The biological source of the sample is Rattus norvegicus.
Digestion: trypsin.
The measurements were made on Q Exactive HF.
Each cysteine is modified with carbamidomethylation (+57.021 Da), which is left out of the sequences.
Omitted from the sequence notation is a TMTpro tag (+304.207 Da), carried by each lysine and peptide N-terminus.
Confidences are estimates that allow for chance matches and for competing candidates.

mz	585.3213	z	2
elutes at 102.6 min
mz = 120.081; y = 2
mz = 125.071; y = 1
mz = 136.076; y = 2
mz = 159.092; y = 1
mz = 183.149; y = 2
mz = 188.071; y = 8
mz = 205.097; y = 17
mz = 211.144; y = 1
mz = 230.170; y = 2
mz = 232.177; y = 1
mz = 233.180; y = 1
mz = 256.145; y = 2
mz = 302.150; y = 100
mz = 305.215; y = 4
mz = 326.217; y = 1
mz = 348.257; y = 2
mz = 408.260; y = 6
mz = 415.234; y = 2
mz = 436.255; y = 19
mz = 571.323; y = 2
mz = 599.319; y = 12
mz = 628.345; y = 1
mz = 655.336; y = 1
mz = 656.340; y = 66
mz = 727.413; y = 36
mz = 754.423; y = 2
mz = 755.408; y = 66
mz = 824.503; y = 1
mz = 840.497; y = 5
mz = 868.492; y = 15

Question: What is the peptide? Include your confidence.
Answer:
- MYGVLPW, probability 0.99

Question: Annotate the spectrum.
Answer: 136.076 = imm Y | 159.092 = imm W | 183.149 = int. LP-CO | 205.097 = y1 | 211.144 = int. LP | 302.150 = y2 | 305.215 = tag ion | 408.260 = a1 | 415.234 = y3 | 436.255 = b1 | 571.323 = y5 | 599.319 = b2 | 628.345 = a3 | 656.340 = b3 | 727.413 = a4 | 755.408 = b4 | 840.497 = a5 | 868.492 = b5

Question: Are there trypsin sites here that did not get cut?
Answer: None.

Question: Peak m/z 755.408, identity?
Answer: Assignment for m/z 755.408: b4, i.e. the first 4 residues (MYGV), charge 1+.